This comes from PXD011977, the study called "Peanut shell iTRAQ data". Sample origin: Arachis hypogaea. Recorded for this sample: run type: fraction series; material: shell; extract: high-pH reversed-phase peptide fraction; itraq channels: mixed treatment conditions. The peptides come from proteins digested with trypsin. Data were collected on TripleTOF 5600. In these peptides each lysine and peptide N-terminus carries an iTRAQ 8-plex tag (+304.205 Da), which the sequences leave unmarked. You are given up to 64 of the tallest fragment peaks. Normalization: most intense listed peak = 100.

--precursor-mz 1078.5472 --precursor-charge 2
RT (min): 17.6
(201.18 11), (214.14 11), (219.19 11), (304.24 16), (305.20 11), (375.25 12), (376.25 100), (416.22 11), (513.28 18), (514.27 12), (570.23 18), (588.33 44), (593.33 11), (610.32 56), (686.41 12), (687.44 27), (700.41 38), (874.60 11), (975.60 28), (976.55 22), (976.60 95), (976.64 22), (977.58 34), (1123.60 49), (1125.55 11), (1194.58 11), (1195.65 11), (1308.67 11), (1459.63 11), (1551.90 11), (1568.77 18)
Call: APDPYNAPPYGVPPPGSR
Conf.: 90%
Modified residues: only the fixed ones
Elemental formula: C92[13C]7H146N25[15N]O28
Monoisotopic mass: 2155.1005 Da
Share of listed intensity explained: 40%
Protein: C2 domain-containing protein (Ahy_A05g021939, A0A445CZ41)
Peaks accounted for: [(376.25, "b1"), (416.22, "y4"), (513.28, "y5"), (588.33, "b3"), (610.32, "y6"), (1123.60, "y11"), (1308.67, "y13"), (1568.77, "y15")]